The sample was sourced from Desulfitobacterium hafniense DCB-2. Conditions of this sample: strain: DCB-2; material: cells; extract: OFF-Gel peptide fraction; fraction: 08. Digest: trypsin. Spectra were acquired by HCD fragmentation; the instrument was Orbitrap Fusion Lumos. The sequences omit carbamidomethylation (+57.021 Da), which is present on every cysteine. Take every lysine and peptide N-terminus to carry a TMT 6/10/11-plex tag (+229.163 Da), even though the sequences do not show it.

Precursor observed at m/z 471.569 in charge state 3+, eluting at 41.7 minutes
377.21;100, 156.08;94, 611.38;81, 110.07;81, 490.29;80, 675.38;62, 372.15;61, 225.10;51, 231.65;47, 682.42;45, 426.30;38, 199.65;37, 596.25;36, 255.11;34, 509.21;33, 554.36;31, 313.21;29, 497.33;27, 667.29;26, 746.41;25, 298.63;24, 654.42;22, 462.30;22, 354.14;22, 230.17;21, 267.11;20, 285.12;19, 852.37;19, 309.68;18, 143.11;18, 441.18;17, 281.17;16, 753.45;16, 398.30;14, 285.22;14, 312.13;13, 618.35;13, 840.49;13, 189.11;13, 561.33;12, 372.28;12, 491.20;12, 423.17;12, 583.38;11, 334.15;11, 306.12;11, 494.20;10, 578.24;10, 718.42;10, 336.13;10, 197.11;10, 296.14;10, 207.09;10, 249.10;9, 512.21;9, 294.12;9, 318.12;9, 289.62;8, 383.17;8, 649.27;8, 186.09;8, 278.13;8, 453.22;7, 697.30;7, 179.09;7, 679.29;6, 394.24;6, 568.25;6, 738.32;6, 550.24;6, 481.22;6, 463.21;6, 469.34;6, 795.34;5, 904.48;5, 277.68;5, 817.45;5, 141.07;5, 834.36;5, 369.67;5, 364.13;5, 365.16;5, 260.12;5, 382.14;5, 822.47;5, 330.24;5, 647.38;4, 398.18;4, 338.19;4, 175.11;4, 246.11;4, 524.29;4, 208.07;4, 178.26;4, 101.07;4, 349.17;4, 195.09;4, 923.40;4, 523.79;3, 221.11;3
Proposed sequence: M(ox)IAGGAASHSEH (0.99)
PTMs: oxidation on M1
Explained intensity: 74%
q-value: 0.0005
Organism: Desulfitobacterium hafniense
Observed mass: 1411.685 Da
Order not shown by the fragments: none
Peak labels: 110.07 = H immonium, 156.08 = y1, 186.09 = int(AGG), 197.11 = int(SH-CO), 207.09 = int(SH-H2O), 225.10 = int(SH), 230.17 = intact tag, 246.11 = y4-H2O^2, 255.11 = y4^2, 267.11 = y2-H2O, 278.13 = int(ASH-H2O), 285.12 = y2, 289.62 = y5-H2O^2, 294.12 = int(SHS-H2O), 296.14 = int(ASH), 298.63 = y5^2, 312.13 = int(SHS), 334.15 = y6^2, 354.14 = y3-H2O, 369.67 = y7^2, 372.15 = y3, 377.21 = b1, 383.17 = int(ASHS), 398.18 = y8^2, 426.30 = b2-CH4SO, 441.18 = int(SHSE), 462.30 = a2, 490.29 = b2, 491.20 = y4-H2O, 497.33 = b3-CH4SO, 509.21 = y4, 554.36 = b4-CH4SO, 561.33 = b3, 578.24 = y5-H2O, 596.25 = y5, 611.38 = b5-CH4SO, 618.35 = b4, 647.38 = a5, 649.27 = y6-H2O, 667.29 = y6, 675.38 = b5, 682.42 = b6-CH4SO, 718.42 = a6, 738.32 = y7, 746.41 = b6, 753.45 = b7-CH4SO, 795.34 = y8, 817.45 = b7, 834.36 = y9-H2O, 840.49 = b8-CH4SO, 852.37 = y9, 904.48 = b8, 923.40 = y10